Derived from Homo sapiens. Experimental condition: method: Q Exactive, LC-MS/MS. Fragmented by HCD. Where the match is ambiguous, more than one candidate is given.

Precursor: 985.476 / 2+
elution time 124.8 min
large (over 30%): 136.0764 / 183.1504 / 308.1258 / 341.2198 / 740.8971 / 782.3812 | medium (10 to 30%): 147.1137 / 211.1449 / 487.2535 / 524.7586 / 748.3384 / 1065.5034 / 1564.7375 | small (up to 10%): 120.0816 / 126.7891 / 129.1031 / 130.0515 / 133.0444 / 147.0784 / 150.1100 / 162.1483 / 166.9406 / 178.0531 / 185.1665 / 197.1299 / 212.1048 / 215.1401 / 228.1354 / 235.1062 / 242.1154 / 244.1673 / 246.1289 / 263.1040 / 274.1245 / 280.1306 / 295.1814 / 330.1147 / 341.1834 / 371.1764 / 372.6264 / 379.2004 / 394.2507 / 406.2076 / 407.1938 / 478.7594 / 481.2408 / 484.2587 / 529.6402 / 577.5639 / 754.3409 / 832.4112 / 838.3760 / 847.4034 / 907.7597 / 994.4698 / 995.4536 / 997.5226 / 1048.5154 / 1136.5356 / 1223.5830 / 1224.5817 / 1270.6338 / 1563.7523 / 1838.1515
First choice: SGYVPGSVSAAFVTC[Carbamidomethyl]PNEK
Estimated probability: 99%
Modified residues: carbamidomethylation on C15; Monoisotopic mass: 1968.9251 Da; Explained intensity: 52%; Protein match: Protein CutA (CUTA, O60888); Location: 61-79; Protein's organism: Homo sapiens
Fragment assignments:
y1 +K	147.1137
y4 +PNE	487.2535
y6 +TC[Carbamidomethyl]	748.3384
y7 +V	847.4034
y8 +F	994.4698
y9 +A	1065.5034
y10 +A	1136.5356
y11 +S	1223.5830
y15	1563.7523
y15 2+	782.3812
b3 +SGY	308.1258
b4 +V	407.1938
y1-H2O	129.1031
a3	280.1306
a4	379.2004
internal-VP	197.1299
internal-PN	212.1048
internal-PGS	242.1154
internal-VPGS	341.1834
imm F	120.0816
imm C(cam)	133.0444
imm Y	136.0764
y11 iso1	1224.5817